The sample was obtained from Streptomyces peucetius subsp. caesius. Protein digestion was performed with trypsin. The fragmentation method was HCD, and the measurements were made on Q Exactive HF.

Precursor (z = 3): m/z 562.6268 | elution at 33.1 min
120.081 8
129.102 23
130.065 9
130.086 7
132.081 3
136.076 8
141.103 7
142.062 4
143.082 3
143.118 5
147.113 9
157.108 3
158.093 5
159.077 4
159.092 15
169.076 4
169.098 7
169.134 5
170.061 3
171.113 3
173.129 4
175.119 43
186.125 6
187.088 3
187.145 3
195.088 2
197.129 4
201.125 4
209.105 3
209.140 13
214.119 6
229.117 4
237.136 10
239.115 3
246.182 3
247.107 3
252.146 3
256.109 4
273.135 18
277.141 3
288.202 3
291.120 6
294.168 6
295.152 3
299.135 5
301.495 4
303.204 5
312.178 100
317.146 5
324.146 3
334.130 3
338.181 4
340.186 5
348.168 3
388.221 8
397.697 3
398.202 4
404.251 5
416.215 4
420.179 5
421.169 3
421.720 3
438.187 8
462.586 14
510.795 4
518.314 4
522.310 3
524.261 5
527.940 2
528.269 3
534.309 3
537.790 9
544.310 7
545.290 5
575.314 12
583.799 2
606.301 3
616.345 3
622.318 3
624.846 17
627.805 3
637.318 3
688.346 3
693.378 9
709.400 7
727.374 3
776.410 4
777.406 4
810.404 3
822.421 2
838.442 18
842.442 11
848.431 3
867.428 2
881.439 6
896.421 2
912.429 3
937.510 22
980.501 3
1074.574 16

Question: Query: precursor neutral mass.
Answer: Multiplying (m/z − 1.00728) by 3 gives a neutral mass of 1684.859 Da.

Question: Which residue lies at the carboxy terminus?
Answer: R = arginine.

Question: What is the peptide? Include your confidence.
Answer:
1) NWHVEGLAVRPDHR [0.99]

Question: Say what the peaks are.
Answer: {"157.108": "y1-H2O", "158.093": "y1-NH3", "159.092": "imm(W)", "175.119": "y1", "273.135": "a2", "294.168": "y2-H2O", "295.152": "y2-NH3", "312.178": "y2", "420.179": "b3-H2O", "421.169": "b3-NH3", "438.187": "b3", "462.586": "y12+++", "510.795": "y9++", "524.261": "y4", "575.314": "y10++", "624.846": "y11++", "693.378": "y12++", "777.406": "y13-H2O++"}